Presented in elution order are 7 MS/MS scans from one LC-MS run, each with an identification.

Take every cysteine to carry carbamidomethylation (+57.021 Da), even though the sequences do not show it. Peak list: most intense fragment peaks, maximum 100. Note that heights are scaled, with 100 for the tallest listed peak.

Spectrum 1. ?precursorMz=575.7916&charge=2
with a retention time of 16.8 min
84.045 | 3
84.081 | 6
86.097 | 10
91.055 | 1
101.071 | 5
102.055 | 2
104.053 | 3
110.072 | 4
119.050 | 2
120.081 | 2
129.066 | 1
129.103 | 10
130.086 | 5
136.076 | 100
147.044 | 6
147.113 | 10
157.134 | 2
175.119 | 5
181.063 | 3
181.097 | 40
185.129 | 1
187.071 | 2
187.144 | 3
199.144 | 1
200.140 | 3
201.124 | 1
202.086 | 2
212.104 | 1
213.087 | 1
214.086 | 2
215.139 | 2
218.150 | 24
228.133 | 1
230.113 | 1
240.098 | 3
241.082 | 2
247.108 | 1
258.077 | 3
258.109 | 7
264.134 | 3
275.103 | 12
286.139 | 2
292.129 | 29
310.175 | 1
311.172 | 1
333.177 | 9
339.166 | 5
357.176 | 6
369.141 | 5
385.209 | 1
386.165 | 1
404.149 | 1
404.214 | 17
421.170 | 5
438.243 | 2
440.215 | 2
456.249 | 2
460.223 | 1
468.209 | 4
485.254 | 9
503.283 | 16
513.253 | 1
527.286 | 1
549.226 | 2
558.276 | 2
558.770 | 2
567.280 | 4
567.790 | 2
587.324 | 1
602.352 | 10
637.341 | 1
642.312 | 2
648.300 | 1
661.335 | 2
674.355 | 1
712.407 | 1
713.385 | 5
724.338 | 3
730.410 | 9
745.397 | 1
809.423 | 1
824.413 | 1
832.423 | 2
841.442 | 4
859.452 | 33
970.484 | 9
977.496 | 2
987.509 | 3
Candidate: YQEQVVADAK
Chance of being right: 99%
Modified residues: none; Monoisotopic mass: 1149.5666 Da; Error: +1.8 ppm; Share of listed intensity explained: 72%; Measured neutral mass: 1149.569 Da
Assignments:
| m/z | ion |
|---|---|
| 147.11 | y1 |
| 218.15 | y2 |
| 333.18 | y3 |
| 404.21 | y4 |
| 503.28 | y5 |
| 602.35 | y6 |
| 730.41 | y7 |
| 859.45 | y8 |
| 987.51 | y9 |
| 292.13 | b2 |
| 421.17 | b3 |
| 549.23 | b4 |
| 648.30 | b5 |
| 129.10 | y1-H2O |
| 130.09 | y1-NH3 |
| 200.14 | y2-H2O |
| 201.12 | y2-NH3 |
| 713.39 | y7-NH3 |
| 841.44 | y8-H2O |
| 970.48 | y9-NH3 |
| 275.10 | b2-NH3 |
| 404.15 | b3-NH3 |
| 264.13 | a2 |
| 567.28 | parent-NH3++ |
| 187.07 | internal-AD |
| 199.14 | internal-VV |
| 228.13 | internal-QV |
| 230.11 | internal-QE-CO |
| 240.10 | internal-QE-H2O |
| 258.11 | internal-QE |
| 286.14 | internal-VAD |
| 339.17 | internal-EQV-H2O |
| 357.18 | internal-EQV |
| 385.21 | internal-VVAD |
| 386.17 | internal-QEQ |
| 456.25 | internal-EQVV |
| 84.05 | Imm-E-H2O |
| 84.08 | Imm-K-NH3 |
| 101.07 | Imm-Q |
| 102.06 | Imm-E |
| 136.08 | Imm-Y |
| 567.79 | parent-NH3++ isotope |

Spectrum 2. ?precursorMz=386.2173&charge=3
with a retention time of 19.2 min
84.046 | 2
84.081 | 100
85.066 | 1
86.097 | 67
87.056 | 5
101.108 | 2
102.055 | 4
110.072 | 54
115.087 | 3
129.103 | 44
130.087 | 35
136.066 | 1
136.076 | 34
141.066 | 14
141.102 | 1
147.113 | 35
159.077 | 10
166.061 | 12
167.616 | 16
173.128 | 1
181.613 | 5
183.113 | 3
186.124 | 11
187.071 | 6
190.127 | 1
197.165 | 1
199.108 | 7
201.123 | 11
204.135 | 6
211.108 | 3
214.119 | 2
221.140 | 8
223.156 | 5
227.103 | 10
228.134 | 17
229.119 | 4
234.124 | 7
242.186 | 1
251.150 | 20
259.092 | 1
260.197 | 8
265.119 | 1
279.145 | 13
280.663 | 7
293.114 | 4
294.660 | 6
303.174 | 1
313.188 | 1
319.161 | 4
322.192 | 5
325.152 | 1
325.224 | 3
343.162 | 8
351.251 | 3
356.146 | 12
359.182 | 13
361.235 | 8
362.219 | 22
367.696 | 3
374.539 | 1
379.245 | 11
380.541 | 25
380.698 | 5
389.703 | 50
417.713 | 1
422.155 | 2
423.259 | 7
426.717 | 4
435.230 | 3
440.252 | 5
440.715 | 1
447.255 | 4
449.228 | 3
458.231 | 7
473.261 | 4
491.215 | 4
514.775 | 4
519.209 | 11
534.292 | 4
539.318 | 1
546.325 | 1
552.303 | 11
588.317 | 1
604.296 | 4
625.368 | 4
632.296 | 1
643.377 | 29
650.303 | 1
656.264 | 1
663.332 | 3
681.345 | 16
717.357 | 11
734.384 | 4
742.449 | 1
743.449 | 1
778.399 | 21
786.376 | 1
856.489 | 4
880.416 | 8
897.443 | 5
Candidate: KIHPEEYLK
Chance of being right: 99%
Modified residues: none; Monoisotopic mass: 1155.6288 Da; Error: +1.1 ppm; Share of listed intensity explained: 73%; Measured neutral mass: 1155.630 Da
Assignments:
| m/z | ion |
|---|---|
| 147.11 | y1 |
| 260.20 | y2 |
| 423.26 | y3 |
| 552.30 | y4 |
| 681.35 | y5 |
| 778.40 | y6 |
| 389.70 | y6++ |
| 458.23 | y7++ |
| 514.78 | y8++ |
| 242.19 | b2 |
| 379.25 | b3 |
| 190.13 | b3++ |
| 303.17 | b5++ |
| 734.38 | b6 |
| 367.70 | b6++ |
| 897.44 | b7 |
| 449.23 | b7++ |
| 129.10 | y1-H2O |
| 130.09 | y1-NH3 |
| 534.29 | y4-H2O |
| 663.33 | y5-H2O |
| 380.70 | y6-H2O++ |
| 361.24 | b3-H2O |
| 362.22 | b3-NH3 |
| 181.61 | b3-NH3++ |
| 588.32 | b5-NH3 |
| 294.66 | b5-NH3++ |
| 717.36 | b6-NH3 |
| 359.18 | b6-NH3++ |
| 880.42 | b7-NH3 |
| 440.72 | b7-NH3++ |
| 101.11 | a1 |
| 351.25 | a3 |
| 380.54 | parent-NH3+++ |
| 199.11 | internal-PE-CO |
| 223.16 | internal-IH-CO |
| 227.10 | internal-PE |
| 251.15 | internal-IH |
| 259.09 | internal-EE |
| 265.12 | internal-EY-CO |
| 293.11 | internal-EY |
| 356.15 | internal-PEE |
| 422.16 | internal-EEY |
| 519.21 | internal-PEEY |
| 632.30 | internal-PEEYL |
| 84.05 | Imm-E-H2O |
| 84.08 | Imm-K-NH3 |
| 86.10 | Imm-L/I |
| 102.06 | Imm-E |
| 110.07 | Imm-H |
| 136.08 | Imm-Y |
Probable second peptide in the scan: ADLNVPVKDGK, 3+, precursor 385.88. Ions: b2 187.07, y2 204.14, y3 319.16, y4 447.26, y5 546.33, y6 643.38, y7 742.45, y8 856.49

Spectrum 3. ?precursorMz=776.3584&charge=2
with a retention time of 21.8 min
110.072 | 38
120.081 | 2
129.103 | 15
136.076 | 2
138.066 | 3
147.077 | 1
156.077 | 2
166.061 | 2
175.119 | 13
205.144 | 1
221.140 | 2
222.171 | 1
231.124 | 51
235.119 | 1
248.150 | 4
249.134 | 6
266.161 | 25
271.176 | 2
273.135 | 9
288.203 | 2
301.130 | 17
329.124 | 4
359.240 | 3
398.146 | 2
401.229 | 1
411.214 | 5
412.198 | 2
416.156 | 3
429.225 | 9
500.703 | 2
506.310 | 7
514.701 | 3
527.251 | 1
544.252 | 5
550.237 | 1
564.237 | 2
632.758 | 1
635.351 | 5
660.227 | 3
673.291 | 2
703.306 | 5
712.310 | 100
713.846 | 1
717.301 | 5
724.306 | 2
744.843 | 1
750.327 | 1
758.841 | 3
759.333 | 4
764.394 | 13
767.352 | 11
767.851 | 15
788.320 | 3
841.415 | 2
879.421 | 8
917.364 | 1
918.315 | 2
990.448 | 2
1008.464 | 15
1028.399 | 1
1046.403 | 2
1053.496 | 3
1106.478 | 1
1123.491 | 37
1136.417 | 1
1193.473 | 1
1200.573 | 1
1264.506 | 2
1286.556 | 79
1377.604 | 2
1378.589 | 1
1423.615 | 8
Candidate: KHYDEDEEFAIR
Chance of being right: 99%
Modified residues: none; Monoisotopic mass: 1550.7001 Da; Error: +1.4 ppm; Share of listed intensity explained: 79%; Measured neutral mass: 1550.702 Da
Assignments:
| m/z | ion |
|---|---|
| 175.12 | y1 |
| 288.20 | y2 |
| 359.24 | y3 |
| 506.31 | y4 |
| 635.35 | y5 |
| 764.39 | y6 |
| 879.42 | y7 |
| 1008.46 | y8 |
| 1123.49 | y9 |
| 1286.56 | y10 |
| 1423.62 | y11 |
| 712.31 | y11++ |
| 266.16 | b2 |
| 429.23 | b3 |
| 544.25 | b4 |
| 673.29 | b5 |
| 788.32 | b6 |
| 917.36 | b7 |
| 1046.40 | b8 |
| 1193.47 | b9 |
| 1264.51 | b10 |
| 632.76 | b10++ |
| 1377.60 | b11 |
| 271.18 | y2-NH3 |
| 990.45 | y8-H2O |
| 703.31 | y11-H2O++ |
| 248.15 | b2-H2O |
| 249.13 | b2-NH3 |
| 411.21 | b3-H2O |
| 412.20 | b3-NH3 |
| 1028.40 | b8-H2O |
| 514.70 | b8-H2O++ |
| 401.23 | a3 |
| 767.35 | parent-H2O++ |
| 767.85 | parent-NH3++ |
| 273.14 | internal-HY-CO |
| 301.13 | internal-HY |
| 416.16 | internal-HYD |
| 110.07 | Imm-H |
| 120.08 | Imm-F |
| 136.08 | Imm-Y |
| 1378.59 | b11 isotope |

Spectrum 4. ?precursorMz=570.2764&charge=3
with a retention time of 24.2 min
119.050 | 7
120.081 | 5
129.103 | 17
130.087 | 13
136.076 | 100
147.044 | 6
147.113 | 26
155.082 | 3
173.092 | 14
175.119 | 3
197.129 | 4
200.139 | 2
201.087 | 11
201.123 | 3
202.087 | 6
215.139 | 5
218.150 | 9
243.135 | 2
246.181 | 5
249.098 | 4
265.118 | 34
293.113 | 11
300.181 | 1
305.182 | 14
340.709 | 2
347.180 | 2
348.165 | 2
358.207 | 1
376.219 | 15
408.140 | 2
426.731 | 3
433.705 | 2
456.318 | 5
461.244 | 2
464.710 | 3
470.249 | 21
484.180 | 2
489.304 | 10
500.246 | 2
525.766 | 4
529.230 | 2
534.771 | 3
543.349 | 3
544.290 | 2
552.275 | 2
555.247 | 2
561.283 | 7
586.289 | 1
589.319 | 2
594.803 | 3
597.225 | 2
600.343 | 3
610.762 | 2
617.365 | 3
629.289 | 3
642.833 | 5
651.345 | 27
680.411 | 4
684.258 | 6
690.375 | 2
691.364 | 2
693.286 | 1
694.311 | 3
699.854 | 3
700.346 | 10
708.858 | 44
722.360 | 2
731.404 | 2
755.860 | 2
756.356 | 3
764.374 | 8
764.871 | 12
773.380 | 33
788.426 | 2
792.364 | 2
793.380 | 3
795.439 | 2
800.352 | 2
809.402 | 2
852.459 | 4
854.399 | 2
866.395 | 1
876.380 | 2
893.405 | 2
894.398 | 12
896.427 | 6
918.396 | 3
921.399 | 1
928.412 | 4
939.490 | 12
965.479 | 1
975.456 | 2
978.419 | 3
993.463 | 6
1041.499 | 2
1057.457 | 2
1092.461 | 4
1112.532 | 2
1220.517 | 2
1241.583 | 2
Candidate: YEDLRDEGNQLASAK
Chance of being right: 99%
Modified residues: none; Monoisotopic mass: 1707.8064 Da; Error: +0.6 ppm; Share of listed intensity explained: 64%; Measured neutral mass: 1707.807 Da
Assignments:
| m/z | ion |
|---|---|
| 147.11 | y1 |
| 218.15 | y2 |
| 305.18 | y3 |
| 376.22 | y4 |
| 489.30 | y5 |
| 617.37 | y6 |
| 731.40 | y7 |
| 788.43 | y8 |
| 594.80 | y11++ |
| 651.35 | y12++ |
| 708.86 | y13++ |
| 773.38 | y14++ |
| 293.11 | b2 |
| 408.14 | b3 |
| 921.40 | b7 |
| 978.42 | b8 |
| 1092.46 | b9 |
| 1220.52 | b10 |
| 610.76 | b10++ |
| 129.10 | y1-H2O |
| 130.09 | y1-NH3 |
| 200.14 | y2-H2O |
| 201.12 | y2-NH3 |
| 358.21 | y4-H2O |
| 300.18 | y6-H2O++ |
| 586.29 | y11-NH3++ |
| 642.83 | y12-NH3++ |
| 699.85 | y13-H2O++ |
| 700.35 | y13-NH3++ |
| 764.37 | y14-H2O++ |
| 764.87 | y14-NH3++ |
| 694.31 | b12-NH3++ |
| 265.12 | a2 |
| 893.41 | a7 |
| 500.25 | internal-DLRD |
| 136.08 | Imm-Y |

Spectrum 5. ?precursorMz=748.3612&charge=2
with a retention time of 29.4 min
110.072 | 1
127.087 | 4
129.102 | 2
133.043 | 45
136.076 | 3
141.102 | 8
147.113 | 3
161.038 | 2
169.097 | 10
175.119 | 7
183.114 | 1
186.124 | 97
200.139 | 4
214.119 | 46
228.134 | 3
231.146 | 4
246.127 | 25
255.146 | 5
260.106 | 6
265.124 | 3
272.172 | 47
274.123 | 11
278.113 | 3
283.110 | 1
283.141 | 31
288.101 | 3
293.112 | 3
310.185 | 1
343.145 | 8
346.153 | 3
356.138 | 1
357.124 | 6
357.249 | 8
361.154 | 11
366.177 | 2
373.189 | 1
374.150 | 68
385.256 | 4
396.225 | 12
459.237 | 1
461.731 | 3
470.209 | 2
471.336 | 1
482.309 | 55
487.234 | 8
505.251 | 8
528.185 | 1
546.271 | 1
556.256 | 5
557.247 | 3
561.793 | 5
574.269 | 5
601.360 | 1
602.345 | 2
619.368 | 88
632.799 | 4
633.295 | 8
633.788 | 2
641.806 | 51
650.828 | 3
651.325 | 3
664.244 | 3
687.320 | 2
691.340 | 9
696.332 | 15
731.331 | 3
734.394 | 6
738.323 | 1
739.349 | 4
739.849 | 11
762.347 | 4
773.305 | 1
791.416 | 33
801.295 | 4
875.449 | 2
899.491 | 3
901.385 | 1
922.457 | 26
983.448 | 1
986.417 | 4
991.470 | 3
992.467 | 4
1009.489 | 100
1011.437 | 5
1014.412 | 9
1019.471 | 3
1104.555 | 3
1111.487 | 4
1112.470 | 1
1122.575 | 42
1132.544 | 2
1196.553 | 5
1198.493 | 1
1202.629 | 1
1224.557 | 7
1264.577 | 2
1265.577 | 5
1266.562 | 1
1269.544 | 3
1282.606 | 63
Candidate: NVCISMGDHPIPR
Chance of being right: 99%
Modified residues: only the fixed ones; Monoisotopic mass: 1494.7072 Da; Error: +0.5 ppm; Share of listed intensity explained: 83%; Measured neutral mass: 1494.708 Da
Assignments:
| m/z | ion |
|---|---|
| 175.12 | y1 |
| 272.17 | y2 |
| 385.26 | y3 |
| 482.31 | y4 |
| 619.37 | y5 |
| 734.39 | y6 |
| 791.42 | y7 |
| 922.46 | y8 |
| 461.73 | y8++ |
| 1009.49 | y9 |
| 505.25 | y9++ |
| 1122.58 | y10 |
| 561.79 | y10++ |
| 1282.61 | y11 |
| 641.81 | y11++ |
| 691.34 | y12++ |
| 214.12 | b2 |
| 374.15 | b3 |
| 487.23 | b4 |
| 574.27 | b5 |
| 1014.41 | b9 |
| 1224.56 | b11 |
| 255.15 | y2-NH3 |
| 602.35 | y5-NH3 |
| 991.47 | y9-H2O |
| 992.47 | y9-NH3 |
| 1104.56 | y10-H2O |
| 1265.58 | y11-NH3 |
| 632.80 | y11-H2O++ |
| 633.30 | y11-NH3++ |
| 356.14 | b3-H2O |
| 357.12 | b3-NH3 |
| 470.21 | b4-NH3 |
| 186.12 | a2 |
| 346.15 | a3 |
| 459.24 | a4 |
| 546.27 | a5 |
| 986.42 | a9 |
| 1196.55 | a11 |
| 739.85 | parent-NH3++ |
| 246.13 | internal-CI-CO |
| 260.11 | internal-VC |
| 274.12 | internal-CI |
| 343.15 | internal-CIS-H2O |
| 361.15 | internal-CIS |
| 373.19 | internal-VCI |
| 110.07 | Imm-H |
| 133.04 | Imm-C(cam) |
| 633.79 | y11-NH3++ isotope |
| 1266.56 | y11-NH3 isotope |

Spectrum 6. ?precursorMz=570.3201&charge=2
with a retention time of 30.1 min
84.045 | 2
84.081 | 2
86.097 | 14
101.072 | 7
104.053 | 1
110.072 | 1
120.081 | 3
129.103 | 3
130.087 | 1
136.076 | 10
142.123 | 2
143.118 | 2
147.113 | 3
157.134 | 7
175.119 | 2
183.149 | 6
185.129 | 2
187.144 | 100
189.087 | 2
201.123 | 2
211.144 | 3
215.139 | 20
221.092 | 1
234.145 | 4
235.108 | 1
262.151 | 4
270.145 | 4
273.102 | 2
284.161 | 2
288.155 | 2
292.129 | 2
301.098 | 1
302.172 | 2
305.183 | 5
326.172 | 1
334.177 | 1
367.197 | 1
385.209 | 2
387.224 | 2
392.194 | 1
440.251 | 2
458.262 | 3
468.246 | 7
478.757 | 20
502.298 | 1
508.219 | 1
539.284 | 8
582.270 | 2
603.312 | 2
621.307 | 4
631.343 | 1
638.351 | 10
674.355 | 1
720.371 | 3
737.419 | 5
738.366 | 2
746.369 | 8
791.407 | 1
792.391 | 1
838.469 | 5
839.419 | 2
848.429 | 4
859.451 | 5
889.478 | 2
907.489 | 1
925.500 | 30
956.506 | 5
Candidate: TISTVVAYASK
Chance of being right: 99%
Modified residues: none; Monoisotopic mass: 1138.6234 Da; Error: +2.0 ppm; Share of listed intensity explained: 67%; Measured neutral mass: 1138.626 Da
Assignments:
| m/z | ion |
|---|---|
| 147.11 | y1 |
| 234.15 | y2 |
| 305.18 | y3 |
| 468.25 | y4 |
| 539.28 | y5 |
| 270.15 | y5++ |
| 638.35 | y6 |
| 737.42 | y7 |
| 838.47 | y8 |
| 925.50 | y9 |
| 215.14 | b2 |
| 302.17 | b3 |
| 129.10 | y1-H2O |
| 130.09 | y1-NH3 |
| 288.16 | y3-NH3 |
| 907.49 | y9-H2O |
| 284.16 | b3-H2O |
| 385.21 | b4-H2O |
| 187.14 | a2 |
| 189.09 | internal-ST |
| 201.12 | internal-IS |
| 235.11 | internal-AY |
| 334.18 | internal-VAY |
| 387.22 | internal-STVV |
| 84.08 | Imm-K-NH3 |
| 86.10 | Imm-L/I |
| 136.08 | Imm-Y |

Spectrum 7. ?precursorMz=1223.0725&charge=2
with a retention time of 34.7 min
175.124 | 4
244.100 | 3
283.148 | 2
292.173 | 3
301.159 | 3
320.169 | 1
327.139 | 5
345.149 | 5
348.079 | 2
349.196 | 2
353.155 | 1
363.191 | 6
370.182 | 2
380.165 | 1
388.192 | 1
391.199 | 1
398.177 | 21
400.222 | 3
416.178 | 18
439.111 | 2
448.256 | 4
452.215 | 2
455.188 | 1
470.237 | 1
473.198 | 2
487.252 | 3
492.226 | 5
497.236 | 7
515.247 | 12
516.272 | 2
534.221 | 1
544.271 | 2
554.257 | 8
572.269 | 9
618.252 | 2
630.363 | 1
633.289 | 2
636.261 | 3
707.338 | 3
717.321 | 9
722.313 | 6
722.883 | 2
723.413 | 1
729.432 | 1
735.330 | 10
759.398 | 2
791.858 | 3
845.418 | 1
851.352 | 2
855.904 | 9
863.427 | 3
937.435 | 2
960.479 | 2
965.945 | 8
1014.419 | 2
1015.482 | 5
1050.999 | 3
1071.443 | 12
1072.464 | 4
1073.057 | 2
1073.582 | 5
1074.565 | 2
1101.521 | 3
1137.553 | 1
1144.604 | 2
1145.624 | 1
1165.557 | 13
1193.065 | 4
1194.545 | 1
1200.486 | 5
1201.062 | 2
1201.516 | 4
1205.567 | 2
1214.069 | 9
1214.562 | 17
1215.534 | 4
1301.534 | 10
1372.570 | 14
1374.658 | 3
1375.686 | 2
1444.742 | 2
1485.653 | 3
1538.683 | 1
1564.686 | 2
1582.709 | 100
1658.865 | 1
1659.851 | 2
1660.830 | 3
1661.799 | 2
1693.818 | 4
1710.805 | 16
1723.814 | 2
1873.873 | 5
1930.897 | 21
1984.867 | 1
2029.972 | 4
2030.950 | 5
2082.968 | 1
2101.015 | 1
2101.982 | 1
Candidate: DGATAVGYKPIATEGYETEEGMR
Chance of being right: 99%
Modified residues: none; Monoisotopic mass: 2444.1166 Da; Error: +5.7 ppm; Share of listed intensity explained: 73%; Measured neutral mass: 2444.130 Da
Assignments:
| m/z | ion |
|---|---|
| 492.23 | y4 |
| 722.31 | y6 |
| 851.35 | y7 |
| 1014.42 | y8 |
| 1071.44 | y9 |
| 1200.49 | y10 |
| 1301.53 | y11 |
| 1372.57 | y12 |
| 1485.65 | y13 |
| 1582.71 | y14 |
| 791.86 | y14++ |
| 1710.81 | y15 |
| 855.90 | y15++ |
| 1873.87 | y16 |
| 937.44 | y16++ |
| 1930.90 | y17 |
| 965.95 | y17++ |
| 2029.97 | y18 |
| 1015.48 | y18++ |
| 2101.02 | y19 |
| 1051.00 | y19++ |
| 1101.52 | y20++ |
| 1165.56 | y22++ |
| 416.18 | b5 |
| 515.25 | b6 |
| 572.27 | b7 |
| 735.33 | b8 |
| 863.43 | b9 |
| 960.48 | b10 |
| 1144.60 | b12 |
| 1723.81 | b17 |
| 2082.97 | b20 |
| 1564.69 | y14-H2O |
| 497.24 | b6-H2O |
| 554.26 | b7-H2O |
| 717.32 | b8-H2O |
| 845.42 | b9-H2O |
| 487.25 | a6 |
| 544.27 | a7 |
| 707.34 | a8 |
| 1214.07 | parent-H2O++ |
| 1214.56 | parent-NH3++ |
| 391.20 | internal-AVGY |
| 448.26 | internal-VGYK |
| 1145.62 | b12 isotope |
| 2030.95 | y18 isotope |

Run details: Species of origin: Photorhabdus laumondii. The study examines how the Hfq-dependent small RNA ArcZ controls specialized metabolite production in entomopathogenic bacteria by base-pairing with the mRNA of the repressor HexA. Label-free proteomics of bacterial cell pellets was used alongside transcriptomics to describe the regulon. Enzyme used for proteolysis: trypsin. Measurements were performed with Q Exactive as the instrument.